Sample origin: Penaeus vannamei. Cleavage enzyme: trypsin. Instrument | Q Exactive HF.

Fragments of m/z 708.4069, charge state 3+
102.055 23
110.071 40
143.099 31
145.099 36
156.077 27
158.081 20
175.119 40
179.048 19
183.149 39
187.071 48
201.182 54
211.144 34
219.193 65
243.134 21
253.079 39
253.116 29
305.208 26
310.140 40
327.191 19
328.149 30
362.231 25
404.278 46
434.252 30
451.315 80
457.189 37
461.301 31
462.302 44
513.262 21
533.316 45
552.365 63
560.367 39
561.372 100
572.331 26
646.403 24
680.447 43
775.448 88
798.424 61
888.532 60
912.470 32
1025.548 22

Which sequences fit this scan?
[iTRAQ8plex]-EVIELPLLNPELFHR
Probability correct: 0.99

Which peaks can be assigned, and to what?
- imm(E), 102.055
- imm(H), 110.071
- y1+, 175.119
- b1+, 434.252
- b2+, 533.316
- y4+, 572.331
- b3+, 646.403
- b4+, 775.448
- y6+, 798.424
- b5+, 888.532
- y7+, 912.470
- y8+, 1025.548

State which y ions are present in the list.
y1, y4, y6, y7 and y8.